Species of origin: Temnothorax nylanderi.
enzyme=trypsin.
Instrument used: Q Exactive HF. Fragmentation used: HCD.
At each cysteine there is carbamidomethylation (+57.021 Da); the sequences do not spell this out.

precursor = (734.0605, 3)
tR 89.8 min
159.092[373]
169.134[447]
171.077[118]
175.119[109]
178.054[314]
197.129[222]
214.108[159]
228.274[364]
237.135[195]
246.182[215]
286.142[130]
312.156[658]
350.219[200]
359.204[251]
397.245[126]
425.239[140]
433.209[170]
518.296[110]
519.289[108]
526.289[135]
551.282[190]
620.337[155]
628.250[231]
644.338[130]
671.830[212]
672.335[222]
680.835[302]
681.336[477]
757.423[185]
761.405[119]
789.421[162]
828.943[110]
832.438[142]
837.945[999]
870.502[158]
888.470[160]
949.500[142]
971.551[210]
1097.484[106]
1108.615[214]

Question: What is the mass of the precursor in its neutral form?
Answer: 2199.160 Da, calculated as (m/z − 1.00728) × 3.

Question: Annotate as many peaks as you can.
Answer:
  169.134 a2
  175.119 y1
  197.129 b2
  237.135 internal VH
  286.142 internal AVD
  312.156 b3
  359.204 y3
  397.245 a4
  425.239 b4
  526.289 b5
  644.338 y6
  757.423 y7
  789.421 y15^2
  828.943 y16-18^2
  837.945 y16^2
  870.502 y8
  888.470 y17^2
  971.551 y9
  1108.615 y10

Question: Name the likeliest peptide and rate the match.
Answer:
1. PVDLTPGPSEVHTILAVDSPR (prob. 0.99)

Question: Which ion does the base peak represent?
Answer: The identity of the m/z 837.945 peak is y16^2: the last 16 residues (PGPSEVHTILAVDSPR), charge 2+.

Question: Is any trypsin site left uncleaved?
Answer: No site was missed.